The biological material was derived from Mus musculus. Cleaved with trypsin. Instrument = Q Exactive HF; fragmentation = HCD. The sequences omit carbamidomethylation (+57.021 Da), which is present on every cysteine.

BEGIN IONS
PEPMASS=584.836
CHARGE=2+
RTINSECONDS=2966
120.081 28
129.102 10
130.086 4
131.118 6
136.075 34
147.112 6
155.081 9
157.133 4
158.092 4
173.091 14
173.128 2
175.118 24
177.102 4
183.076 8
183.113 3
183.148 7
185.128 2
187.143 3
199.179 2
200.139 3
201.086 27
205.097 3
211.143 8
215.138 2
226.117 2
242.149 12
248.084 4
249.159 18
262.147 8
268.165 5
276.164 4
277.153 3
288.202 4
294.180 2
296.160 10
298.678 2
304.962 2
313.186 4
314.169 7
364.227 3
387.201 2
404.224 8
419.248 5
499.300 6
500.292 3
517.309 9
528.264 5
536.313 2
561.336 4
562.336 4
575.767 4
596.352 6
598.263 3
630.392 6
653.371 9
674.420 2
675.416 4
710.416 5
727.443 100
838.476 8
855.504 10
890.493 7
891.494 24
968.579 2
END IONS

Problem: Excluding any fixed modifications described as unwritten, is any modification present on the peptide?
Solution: No reportable modification.

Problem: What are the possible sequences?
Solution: EALQPLLTQR (near certain)

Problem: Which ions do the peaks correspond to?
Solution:
* 157.133 = int. AL-CO
* 158.092 = y1-NH3
* 173.091 = a2
* 175.118 = y1
* 183.076 = b2-H2O
* 183.148 = int. PL-CO
* 185.128 = int. AL
* 187.143 = int. LT-CO
* 201.086 = b2
* 211.143 = int. PL
* 215.138 = int. LT
* 226.117 = int. QP
* 242.149 = int. LQ
* 296.160 = b3-H2O
* 313.186 = int. ALQ
* 314.169 = b3
* 364.227 = y6^2+
* 387.201 = y3-NH3
* 404.224 = y3
* 419.248 = y7-H2O^2+
* 499.300 = y4-H2O
* 517.309 = y4
* 630.392 = y5
* 710.416 = y6-NH3
* 727.443 = y6
* 838.476 = y7-NH3
* 855.504 = y7
* 968.579 = y8

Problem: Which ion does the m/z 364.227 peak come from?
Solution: The m/z 364.227 peak is y6^2+, meaning the last 6 residues (PLLTQR), charge 2+.

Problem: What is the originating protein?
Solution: Dedicator of cytokinesis protein 6 (Dock6, Q8VDR9), residues 2045 to 2054.

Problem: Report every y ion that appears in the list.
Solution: y1, y3, y4, y5, y6, y7 and y8.